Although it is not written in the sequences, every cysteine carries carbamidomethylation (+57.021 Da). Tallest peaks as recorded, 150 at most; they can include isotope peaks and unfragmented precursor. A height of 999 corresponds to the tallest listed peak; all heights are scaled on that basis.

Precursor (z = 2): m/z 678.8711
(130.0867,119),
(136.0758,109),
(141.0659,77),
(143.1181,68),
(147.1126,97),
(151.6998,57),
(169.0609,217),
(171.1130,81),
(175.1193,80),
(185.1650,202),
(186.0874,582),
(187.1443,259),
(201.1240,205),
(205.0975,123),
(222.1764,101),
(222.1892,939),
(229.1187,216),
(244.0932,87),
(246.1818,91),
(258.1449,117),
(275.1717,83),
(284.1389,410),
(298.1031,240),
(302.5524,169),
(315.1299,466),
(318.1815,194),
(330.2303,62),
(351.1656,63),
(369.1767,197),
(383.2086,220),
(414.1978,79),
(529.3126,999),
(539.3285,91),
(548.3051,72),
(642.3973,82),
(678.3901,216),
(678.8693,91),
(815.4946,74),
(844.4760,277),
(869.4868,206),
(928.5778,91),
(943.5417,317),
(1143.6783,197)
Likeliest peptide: ANEVVAMLPWVK
Confidence: very high
PTMs: none
Chemical formula: C63H101N15O16S
Matched intensity: 57%
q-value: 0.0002
Species: Cajanus cajan
Neutral mass: 1355.728 Da
Order not shown by the fragments: A1-N2, A6-M7, P9-W10
What each peak is: 130.0867 is y(1)-NH3; 143.1181 is internal-VA-CO; 147.1126 is y(1); 169.0609 is b(2)-NH3; 171.1130 is internal-VA; 186.0874 is b(2); 201.1240 is internal-EV-CO; 229.1187 is internal-EV; 244.0932 is internal-NE; 246.1818 is y(2); 284.1389 is internal-PW; 298.1031 is b(3)-NH3; 315.1299 is b(3); 383.2086 is internal-PWV; 414.1978 is b(4); 529.3126 is y(4); 642.3973 is y(5); 678.8693 is precursor^2; 844.4760 is y(7); 943.5417 is y(8)

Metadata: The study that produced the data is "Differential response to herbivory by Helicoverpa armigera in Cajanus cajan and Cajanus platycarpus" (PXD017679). The sample originates from Cajanus cajan. Sample details: material: leaf. Enzymatic digestion was performed using trypsin. Instrument used: Q Exactive HF.